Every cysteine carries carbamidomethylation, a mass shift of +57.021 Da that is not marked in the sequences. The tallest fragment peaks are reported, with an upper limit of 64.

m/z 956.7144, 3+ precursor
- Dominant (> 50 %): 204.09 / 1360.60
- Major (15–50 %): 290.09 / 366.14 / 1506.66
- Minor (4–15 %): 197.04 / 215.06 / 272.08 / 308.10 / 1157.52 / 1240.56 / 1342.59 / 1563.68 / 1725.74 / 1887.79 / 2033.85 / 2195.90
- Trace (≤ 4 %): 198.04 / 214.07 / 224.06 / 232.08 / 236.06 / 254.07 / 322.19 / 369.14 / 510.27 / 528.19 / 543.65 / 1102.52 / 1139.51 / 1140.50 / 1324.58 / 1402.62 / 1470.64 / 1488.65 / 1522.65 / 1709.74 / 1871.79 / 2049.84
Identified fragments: y2 (322.19), y4 (510.27), b3-H2O (369.14), oxonium HexNAc (204.09), oxonium NeuGc-H2O (290.09), oxonium NeuGc (308.10), oxonium HexHexNAc (366.14), oxonium Hex2HexNAc (528.19), Y0 (1157.52), Y1 (1360.60), Y1+Fuc (1506.66), Y2 (1563.68), Y2+Fuc (1709.74), Y3 (1725.74), Y4 (1887.79), Y5 (2049.84)
Best hit: EEQFN(+1710.60)STFR
Confidence in the match: very likely
Formula: C115H178N18O66
Error: +3.1 ppm
Share of listed intensity explained: 79%
Cleavages seen: 2 of 8
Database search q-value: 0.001
Source protein: Immunoglobulin heavy constant gamma 2 (IGHG2, P01859)
Location: 172-180
Neutral mass: 2867.121 Da
Stretches of unproven order: E1-N5, S6-T7, F8-R9

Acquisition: The sample derives from Homo sapiens. Anti-HA immunoprecipitation of HA-RelA from U2OS lysates, trypsin digestion, TiO2 phosphopeptide enrichment; nanoLC C18 80 min gradient on Q Exactive HF, DDA top 10; Progenesis QI label-free, MASCOT/Proteome Discoverer search. Recorded for this sample: strain: U2OS expressing HA-RelA; material: HA-RelA immunoprecipitate from cell lysate; genotype: stable HA-RelA expression; extract: TiO2 phosphopeptide enrichment; medium: DMEM with 10% fetal bovine serum. Proteins were cut into peptides with trypsin. The fragmentation method was CID, and the measurements were made on Q Exactive HF.